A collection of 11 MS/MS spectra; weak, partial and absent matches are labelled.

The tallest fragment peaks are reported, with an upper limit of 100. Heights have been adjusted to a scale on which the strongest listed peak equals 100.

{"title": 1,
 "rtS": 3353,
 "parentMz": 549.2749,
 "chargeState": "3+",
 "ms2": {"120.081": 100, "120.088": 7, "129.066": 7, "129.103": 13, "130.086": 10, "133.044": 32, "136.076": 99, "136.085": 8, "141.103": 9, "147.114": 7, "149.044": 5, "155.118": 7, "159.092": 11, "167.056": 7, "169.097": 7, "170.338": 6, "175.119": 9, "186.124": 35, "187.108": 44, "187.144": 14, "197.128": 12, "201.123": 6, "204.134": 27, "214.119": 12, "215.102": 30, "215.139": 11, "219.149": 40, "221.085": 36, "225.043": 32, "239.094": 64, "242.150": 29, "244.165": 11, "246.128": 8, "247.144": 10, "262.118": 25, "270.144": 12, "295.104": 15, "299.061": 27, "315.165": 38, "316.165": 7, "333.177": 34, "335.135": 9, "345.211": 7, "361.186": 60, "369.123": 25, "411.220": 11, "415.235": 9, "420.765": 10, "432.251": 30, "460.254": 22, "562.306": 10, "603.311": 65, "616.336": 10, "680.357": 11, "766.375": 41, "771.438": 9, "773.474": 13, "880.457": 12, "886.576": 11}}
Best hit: VFNVFC[Carbamidomethyl]LYGNVE[Carbamidomethyl]K
Estimated confidence: low
Not ruled out: VFNVFC[Carbamidomethyl]LYGNVEK[Carbamidomethyl] (very low)
Same sequence; the site is what is uncertain.
What each peak is (first sequence): imm F 120.08, imm Y 136.08, y5 603.31, b3 361.19, y6 766.38, a2 219.15, y2-H2O 315.17, internal NV-CO 186.12, y2 333.18, imm C(cam) 133.04, y3 432.25, internal FN 262.12, b4 460.25, y1-H2O 129.10, internal NV 214.12, y1-NH3 130.09, b2 247.14, internal YGN 335.14, y1 147.11

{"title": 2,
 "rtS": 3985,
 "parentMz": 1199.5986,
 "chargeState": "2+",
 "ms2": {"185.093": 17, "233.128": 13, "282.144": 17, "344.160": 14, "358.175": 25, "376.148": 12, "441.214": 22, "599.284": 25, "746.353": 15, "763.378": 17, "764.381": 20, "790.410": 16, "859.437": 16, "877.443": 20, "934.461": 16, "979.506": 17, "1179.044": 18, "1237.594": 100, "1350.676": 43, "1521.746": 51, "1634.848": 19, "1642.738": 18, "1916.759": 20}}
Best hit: SPPYTAFLGNLPYDVTE[Carbamidomethyl]ESIK
Estimated confidence: very low
Not ruled out: SPPYTAFLGNLPYDVTEE[Carbamidomethyl]SIK (very low)
Same sequence; the site is what is uncertain.
What each peak is (first sequence): y10 1237.59, y13 1521.75, y11 1350.68, b6-H2O 599.28, internal PPY 358.18, b8 877.44, y14 1634.85, y6 763.38, b3 282.14, b2 185.09, b9 934.46, b8-H2O 859.44, b7-H2O 746.35, internal PYD 376.15

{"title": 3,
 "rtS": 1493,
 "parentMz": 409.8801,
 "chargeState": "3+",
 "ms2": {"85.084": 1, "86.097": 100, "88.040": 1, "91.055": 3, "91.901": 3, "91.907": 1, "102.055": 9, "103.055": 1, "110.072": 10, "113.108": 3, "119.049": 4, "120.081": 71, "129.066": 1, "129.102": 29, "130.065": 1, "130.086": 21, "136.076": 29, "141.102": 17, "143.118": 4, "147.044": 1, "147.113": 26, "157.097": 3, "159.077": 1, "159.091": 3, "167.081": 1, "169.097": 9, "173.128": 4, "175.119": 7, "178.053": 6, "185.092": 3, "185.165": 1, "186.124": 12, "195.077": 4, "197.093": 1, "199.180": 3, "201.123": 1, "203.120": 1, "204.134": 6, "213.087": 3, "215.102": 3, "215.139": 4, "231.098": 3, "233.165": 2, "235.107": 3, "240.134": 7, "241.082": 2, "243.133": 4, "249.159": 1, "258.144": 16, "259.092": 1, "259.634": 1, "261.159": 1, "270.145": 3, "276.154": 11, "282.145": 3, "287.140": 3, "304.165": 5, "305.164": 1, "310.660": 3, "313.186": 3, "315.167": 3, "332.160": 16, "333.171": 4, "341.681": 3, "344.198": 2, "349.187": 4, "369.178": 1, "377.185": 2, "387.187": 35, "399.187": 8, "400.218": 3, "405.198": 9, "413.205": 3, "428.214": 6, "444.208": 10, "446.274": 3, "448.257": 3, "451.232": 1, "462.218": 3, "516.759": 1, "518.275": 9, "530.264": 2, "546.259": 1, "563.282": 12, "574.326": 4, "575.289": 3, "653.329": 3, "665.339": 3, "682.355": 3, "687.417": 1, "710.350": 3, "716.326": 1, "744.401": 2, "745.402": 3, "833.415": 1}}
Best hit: YK[Carbamidomethyl]VDFIEEK
Estimated confidence: low
Not ruled out: [Carbamidomethyl]-YKVDFIEEK (very low)
Same sequence; the site is what is uncertain.
What each peak is (first sequence): imm L/I 86.10, imm F 120.08, y3-H2O 387.19, imm Y 136.08, y1-H2O 129.10, y1 147.11, y1-NH3 130.09, b2-NH3 332.16, y2-H2O 258.14, b4 563.28, y2 276.15, imm E 102.06, y3 405.20, internal IE 243.13, b2 349.19, internal IE-CO 215.14, internal K[Carbamidomethyl]VD 400.22, a5 682.36, internal EE-CO 231.10, b5 710.35, b3 448.26, b4++ 282.15, internal VD 215.10, internal FI-CO 233.17, internal EE-H2O 241.08, internal EE 259.09, imm D 88.04, b4-NH3 546.26, internal FI 261.16

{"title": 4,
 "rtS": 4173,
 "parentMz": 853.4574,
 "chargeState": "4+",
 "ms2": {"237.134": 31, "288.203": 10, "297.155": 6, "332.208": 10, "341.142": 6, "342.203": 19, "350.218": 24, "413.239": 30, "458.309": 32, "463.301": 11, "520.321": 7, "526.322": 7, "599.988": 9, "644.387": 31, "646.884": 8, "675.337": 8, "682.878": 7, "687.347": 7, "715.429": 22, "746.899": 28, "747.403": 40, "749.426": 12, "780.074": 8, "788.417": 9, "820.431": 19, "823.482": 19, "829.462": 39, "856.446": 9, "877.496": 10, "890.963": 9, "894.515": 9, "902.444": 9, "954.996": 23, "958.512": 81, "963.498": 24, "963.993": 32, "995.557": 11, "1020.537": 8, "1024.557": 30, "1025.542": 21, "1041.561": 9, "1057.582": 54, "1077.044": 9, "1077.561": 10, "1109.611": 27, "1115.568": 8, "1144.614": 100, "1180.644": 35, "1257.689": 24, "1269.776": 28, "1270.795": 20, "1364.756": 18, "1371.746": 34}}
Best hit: HVILGTQQFKPN[Deamidated]EFASQINLSVENAWGILR
Estimated confidence: low
Not ruled out: HVILGTQQFKPNEFASQINLSVENAWGILR picked at isotope +1 (very low); HVILGTQQFKPNEFASQ[Deamidated]INLSVENAWGILR (very low)
What each peak is (first sequence): y10 1144.61, y8 958.51, y9 1057.58, b13++ 747.40, y7 829.46, y12 1371.75, y4 458.31, b17++ 963.99, b2 237.13, y5 644.39, b9 1024.56, y11 1257.69, b3 350.22, b17-H2O++ 955.00, y6 715.43, b12 1364.76, b7 749.43, b4 463.30, b8 877.50, b3-H2O 332.21, b19++ 1077.56, y2 288.20, b15++ 856.45, b16-H2O++ 890.96, b18++ 1020.54, b5 520.32, b12++ 682.88

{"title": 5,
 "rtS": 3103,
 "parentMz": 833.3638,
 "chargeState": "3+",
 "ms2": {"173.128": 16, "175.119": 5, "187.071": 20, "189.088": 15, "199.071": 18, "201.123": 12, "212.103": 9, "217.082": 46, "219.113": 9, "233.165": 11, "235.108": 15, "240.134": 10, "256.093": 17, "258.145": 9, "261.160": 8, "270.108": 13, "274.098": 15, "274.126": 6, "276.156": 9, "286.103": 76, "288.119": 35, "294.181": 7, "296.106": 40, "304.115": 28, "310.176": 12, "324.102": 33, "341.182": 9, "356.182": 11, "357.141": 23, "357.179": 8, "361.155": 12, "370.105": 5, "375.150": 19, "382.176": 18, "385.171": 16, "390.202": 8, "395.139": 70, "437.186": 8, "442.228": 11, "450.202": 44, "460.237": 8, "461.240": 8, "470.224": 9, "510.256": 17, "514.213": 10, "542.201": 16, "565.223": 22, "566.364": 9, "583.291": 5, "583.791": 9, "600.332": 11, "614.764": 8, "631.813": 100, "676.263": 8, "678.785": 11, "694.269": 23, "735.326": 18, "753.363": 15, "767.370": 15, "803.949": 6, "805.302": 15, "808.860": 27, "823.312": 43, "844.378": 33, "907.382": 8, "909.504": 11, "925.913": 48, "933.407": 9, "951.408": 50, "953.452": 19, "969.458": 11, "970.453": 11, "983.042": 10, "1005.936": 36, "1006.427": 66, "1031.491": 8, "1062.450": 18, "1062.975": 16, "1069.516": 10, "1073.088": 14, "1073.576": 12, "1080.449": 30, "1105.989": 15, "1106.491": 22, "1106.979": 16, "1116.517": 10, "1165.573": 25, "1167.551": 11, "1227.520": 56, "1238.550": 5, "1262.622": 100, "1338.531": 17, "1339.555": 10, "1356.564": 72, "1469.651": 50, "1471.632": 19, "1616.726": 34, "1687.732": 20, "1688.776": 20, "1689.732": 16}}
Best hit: TGESLC[Carbamidomethyl]YAFIEFEKEEDC[Propionamide]EK
Estimated confidence: high
What each peak is: y10 1356.56, internal C[Carbamidomethyl]YA 395.14, y9 1227.52, y11 1469.65, y7 951.41, y14++ 925.91, y3 450.20, y6 823.31, y15++ 1005.94, b3 288.12, y12 1616.73, y13++ 844.38, y8 1080.45, y12++ 808.86, b4-H2O 357.14, y5 694.27, y17++ M+1 1106.49, y4 565.22, y13 1687.73, b4 375.15, y11++ 735.33, internal YAF 382.18, y17++ 1105.99, y6-H2O 805.30, b3-H2O 270.11, internal SLC[Carbamidomethyl] 361.16, y10++ 678.79, y2-H2O 258.15, y2 276.16, b5-H2O 470.22, y7-H2O 933.41, internal AFIE 461.24, internal LC[Carbamidomethyl]Y 437.19, internal FIE 390.20, y5-H2O 676.26

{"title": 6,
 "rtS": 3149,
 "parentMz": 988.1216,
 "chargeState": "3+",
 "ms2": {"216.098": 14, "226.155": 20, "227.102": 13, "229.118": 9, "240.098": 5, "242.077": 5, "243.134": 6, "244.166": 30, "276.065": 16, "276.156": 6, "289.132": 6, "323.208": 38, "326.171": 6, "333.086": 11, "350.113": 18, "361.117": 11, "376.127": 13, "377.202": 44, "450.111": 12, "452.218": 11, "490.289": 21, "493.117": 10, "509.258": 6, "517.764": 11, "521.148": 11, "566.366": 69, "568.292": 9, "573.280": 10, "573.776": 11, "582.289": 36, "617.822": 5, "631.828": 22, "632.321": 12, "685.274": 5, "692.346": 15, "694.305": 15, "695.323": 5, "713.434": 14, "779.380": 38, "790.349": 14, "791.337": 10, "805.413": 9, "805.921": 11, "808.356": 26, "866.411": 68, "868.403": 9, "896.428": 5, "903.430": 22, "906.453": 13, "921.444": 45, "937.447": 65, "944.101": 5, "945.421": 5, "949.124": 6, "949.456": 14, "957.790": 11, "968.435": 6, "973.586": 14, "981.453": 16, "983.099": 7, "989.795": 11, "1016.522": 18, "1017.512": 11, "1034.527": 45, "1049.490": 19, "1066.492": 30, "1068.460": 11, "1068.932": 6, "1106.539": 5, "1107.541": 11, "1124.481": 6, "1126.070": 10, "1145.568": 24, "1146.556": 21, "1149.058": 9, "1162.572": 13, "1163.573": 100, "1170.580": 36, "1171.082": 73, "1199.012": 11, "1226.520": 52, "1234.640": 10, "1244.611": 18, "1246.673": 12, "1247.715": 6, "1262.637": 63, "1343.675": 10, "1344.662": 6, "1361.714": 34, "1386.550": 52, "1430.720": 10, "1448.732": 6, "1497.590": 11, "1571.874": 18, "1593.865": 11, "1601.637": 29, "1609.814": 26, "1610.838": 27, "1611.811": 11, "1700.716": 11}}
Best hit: EQELH[Carbamidomethyl]NLLEVVSQC[Carbamidomethyl]C[Carbamidomethyl]EASSSDITEK
Estimated confidence: low
Not ruled out: EQE[Carbamidomethyl]LHNLLEVVSQC[Carbamidomethyl]C[Carbamidomethyl]EASSSDITEK (very low)
Same sequence; the site is what is uncertain.
What each peak is (first sequence): b9 1163.57, y8 866.41, y9 937.45, b10 1262.64, y11 1226.52, y12 1386.55, b8 1034.53, b7 921.44, y3 377.20, y7 779.38, b9++ 582.29, b11 1361.71, y10 1066.49, y14 1601.64, b6 808.36, b9-H2O 1145.57, b7-H2O 903.43, b10++ 631.83, b9-NH3 1146.56, y4 490.29, b8-H2O 1016.52, y6 692.35, b6-H2O 790.35, internal SQ 216.10, internal SQC[Carbamidomethyl] 376.13, internal C[Carbamidomethyl]C[Carbamidomethyl]E 450.11, internal C[Carbamidomethyl]C[Carbamidomethyl]EA 521.15, b8-NH3 1017.51, y13-NH3 1497.59, b9-NH3++ 573.78, internal C[Carbamidomethyl]EA 361.12, b8++ 517.76, y15 1700.72, b7-H2O++ 452.22, b9-H2O++ 573.28, b12-H2O 1430.72, a10 1234.64, b6-NH3 791.34, internal EV 229.12, internal EL 243.13, y2 276.16, b12 1448.73, b8-NH3++ 509.26, y12-NH3++ 685.27, b2-H2O 240.10

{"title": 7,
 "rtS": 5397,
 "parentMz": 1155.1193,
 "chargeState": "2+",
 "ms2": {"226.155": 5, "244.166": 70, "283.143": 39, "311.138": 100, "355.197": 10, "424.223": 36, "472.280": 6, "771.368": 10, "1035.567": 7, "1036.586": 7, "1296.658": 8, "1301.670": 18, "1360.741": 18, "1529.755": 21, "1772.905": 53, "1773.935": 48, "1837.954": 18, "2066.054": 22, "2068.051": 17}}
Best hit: YFILPDSLPLDTLLVDVEPK with a sodium ion in place of a proton (+21.982 Da); the site is not settled
Estimated confidence: low
What each peak is: b2 311.14, y2 244.17, a2 283.14, b3 424.22, b18 2066.05, b16 1837.95, y3-H2O 355.20, b6 771.37, b11 1296.66, y4 472.28, y2-H2O 226.16

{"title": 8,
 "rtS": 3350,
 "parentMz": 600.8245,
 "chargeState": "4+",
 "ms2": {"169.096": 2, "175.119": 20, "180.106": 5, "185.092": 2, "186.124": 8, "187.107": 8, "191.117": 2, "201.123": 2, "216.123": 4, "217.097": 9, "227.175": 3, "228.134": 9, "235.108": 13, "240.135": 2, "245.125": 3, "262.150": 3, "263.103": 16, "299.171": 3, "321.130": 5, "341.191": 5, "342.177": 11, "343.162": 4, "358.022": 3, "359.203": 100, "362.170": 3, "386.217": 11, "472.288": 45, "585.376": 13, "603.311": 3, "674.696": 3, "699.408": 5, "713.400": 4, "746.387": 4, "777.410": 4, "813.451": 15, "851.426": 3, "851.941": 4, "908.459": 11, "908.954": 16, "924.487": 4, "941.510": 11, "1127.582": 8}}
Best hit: FDVQLKDLEK[Carbamidomethyl]WQNNLLPSR
Estimated confidence: very low
Not ruled out: FDVQLK[Carbamidomethyl]DLEKWQNNLLPSR (very low); FDVQLKDLE[Carbamidomethyl]KWQNNLLPSR (very low); FDVQLKD[Carbamidomethyl]LEKWQNNLLPSR (very low)
Same sequence; the site is what is uncertain.
What each peak is (first sequence): y3 359.20, y4 472.29, y1 175.12, b2 263.10, b14++ M+1 908.95, y7 813.45, a2 235.11, y5 585.38, y3-NH3 342.18, b14++ 908.46, y8 941.51, y4-NH3++ 228.13, y9 1127.58, y3-H2O 341.19, y6 699.41, y3++ 180.11, y8-NH3 924.49, internal DVQ 343.16, y17+++ 713.40, b13++ 851.43, y2 262.15, b5 603.31, internal LL 227.18, b3 362.17, y2-NH3 245.13, internal PS 185.09

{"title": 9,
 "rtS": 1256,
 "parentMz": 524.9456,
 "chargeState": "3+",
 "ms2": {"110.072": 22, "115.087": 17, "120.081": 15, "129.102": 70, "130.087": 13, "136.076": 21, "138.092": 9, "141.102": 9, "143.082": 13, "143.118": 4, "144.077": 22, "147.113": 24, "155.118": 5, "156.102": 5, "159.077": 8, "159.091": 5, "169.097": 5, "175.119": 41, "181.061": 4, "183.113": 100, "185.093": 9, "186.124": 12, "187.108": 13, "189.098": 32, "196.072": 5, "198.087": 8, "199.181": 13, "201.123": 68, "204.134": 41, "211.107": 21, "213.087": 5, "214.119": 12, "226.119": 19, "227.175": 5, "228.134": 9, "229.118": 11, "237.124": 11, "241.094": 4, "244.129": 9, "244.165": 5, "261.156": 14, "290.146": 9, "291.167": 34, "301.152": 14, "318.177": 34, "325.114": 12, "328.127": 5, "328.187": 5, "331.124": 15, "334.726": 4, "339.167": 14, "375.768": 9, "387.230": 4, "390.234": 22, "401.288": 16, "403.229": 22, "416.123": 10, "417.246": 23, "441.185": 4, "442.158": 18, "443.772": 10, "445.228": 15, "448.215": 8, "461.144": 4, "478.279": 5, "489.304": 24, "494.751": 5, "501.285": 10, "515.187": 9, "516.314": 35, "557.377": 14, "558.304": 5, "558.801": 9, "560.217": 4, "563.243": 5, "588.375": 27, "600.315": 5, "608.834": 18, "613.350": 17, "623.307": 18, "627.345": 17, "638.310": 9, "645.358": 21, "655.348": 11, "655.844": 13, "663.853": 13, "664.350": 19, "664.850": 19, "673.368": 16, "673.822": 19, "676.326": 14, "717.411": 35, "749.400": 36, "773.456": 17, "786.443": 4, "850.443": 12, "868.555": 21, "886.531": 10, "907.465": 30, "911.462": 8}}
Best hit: unknown

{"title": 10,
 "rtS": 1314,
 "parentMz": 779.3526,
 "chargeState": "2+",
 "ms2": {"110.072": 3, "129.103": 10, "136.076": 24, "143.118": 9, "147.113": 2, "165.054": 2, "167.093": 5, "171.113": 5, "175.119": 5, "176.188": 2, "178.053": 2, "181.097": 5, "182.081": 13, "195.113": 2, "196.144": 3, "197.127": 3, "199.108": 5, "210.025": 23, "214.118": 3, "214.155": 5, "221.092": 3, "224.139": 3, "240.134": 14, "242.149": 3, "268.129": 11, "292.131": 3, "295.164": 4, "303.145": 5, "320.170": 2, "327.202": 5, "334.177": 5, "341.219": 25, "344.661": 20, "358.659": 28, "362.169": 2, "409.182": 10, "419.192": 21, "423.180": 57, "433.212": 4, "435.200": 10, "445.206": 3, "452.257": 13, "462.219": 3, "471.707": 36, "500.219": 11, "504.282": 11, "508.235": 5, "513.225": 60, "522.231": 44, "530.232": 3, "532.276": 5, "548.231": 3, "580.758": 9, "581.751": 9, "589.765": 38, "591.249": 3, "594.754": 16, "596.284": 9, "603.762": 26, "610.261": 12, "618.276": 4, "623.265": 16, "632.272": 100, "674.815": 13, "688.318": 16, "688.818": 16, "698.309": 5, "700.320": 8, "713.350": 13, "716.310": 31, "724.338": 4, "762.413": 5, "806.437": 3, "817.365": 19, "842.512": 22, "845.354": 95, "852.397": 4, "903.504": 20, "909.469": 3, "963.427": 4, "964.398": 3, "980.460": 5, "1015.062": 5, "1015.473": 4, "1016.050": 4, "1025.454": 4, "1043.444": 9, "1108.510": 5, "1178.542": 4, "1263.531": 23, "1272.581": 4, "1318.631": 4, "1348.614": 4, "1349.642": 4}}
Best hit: YRDSH[Carbamidomethyl]EPTYGIY
Estimated confidence: low
Not ruled out: YRD[Carbamidomethyl]SHEPTYGIY (very low)
Same sequence; the site is what is uncertain.
What each peak is (first sequence): b10++ 632.27, b6 845.35, b8-H2O++ 513.23, b6++ 423.18, b4 522.23, b7++ 471.71, b5 716.31, b9++ 603.76, imm Y 136.08, b10 1263.53, internal PTYG 419.19, b11++ 688.82, b10-H2O++ 623.27, a5 688.32, b9-H2O++ 594.75, y1 182.08, y6 713.35, b3 435.20, internal GI-CO 143.12, b8 1043.44, internal PT 199.11, internal PT-H2O 181.10, internal GI 171.11, internal PTYGI 532.28, b2-NH3 303.15, y3-H2O 334.18, y2 295.16, imm H 110.07, internal YG 221.09, b2 320.17, internal PTY 362.17

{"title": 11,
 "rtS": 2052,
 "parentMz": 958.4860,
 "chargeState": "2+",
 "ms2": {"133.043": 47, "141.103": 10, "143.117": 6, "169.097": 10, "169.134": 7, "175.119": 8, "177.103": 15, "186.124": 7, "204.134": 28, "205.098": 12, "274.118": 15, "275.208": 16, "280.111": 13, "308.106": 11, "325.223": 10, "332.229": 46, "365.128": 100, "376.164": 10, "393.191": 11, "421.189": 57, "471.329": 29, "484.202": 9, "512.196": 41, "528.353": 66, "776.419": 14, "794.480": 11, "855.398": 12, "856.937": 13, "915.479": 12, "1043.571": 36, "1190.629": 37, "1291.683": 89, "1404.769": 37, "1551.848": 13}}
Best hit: no peptide assigned

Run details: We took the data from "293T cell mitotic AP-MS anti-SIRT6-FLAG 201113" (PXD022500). Origin (species): Homo sapiens. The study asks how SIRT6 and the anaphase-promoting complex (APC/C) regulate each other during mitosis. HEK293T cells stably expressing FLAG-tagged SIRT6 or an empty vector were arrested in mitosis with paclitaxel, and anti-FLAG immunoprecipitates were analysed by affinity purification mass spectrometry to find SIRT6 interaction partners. The enzyme used for digestion was trypsin. Instrument used: Q Exactive HF. Fragmentation used: HCD.